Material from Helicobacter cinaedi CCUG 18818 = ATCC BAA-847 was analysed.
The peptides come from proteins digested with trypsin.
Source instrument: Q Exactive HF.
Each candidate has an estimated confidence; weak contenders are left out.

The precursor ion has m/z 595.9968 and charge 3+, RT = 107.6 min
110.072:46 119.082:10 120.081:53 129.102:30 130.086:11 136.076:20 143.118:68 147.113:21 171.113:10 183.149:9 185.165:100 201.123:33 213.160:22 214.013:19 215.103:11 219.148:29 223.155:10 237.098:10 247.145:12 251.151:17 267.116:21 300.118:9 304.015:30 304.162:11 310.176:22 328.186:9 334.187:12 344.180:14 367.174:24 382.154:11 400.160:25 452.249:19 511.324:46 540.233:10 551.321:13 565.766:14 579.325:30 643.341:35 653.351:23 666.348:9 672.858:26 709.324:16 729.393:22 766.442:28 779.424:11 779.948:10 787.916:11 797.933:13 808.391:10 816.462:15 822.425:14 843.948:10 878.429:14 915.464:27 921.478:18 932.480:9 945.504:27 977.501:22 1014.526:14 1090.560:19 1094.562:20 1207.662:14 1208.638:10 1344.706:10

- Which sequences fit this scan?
  VITQHLNDVLTELYK, 0.99

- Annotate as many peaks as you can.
  147.113 y1+
310.176 y2+
653.351 y5+
766.442 y6+
1094.562 y9+
1207.662 y10+
1344.706 y11+
672.858 y11++
843.948 y14++
213.160 b2+
579.325 b5+
921.478 b8+
129.102 y1-H2O+
130.086 y1-NH3+
185.165 a2+
328.186 internal-DVL
344.180 internal-LTE
367.174 internal-TQH
110.072 imm(H)
136.076 imm(Y)

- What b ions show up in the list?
  b2, b5 and b8.

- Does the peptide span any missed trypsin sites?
  No missed sites.

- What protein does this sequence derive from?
  Uncharacterized protein (HCBAA847_0129, A0AAI8MKN4), residues 31 to 45.

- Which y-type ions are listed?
  y1, y2, y5, y6, y9, y10, y11 and y14.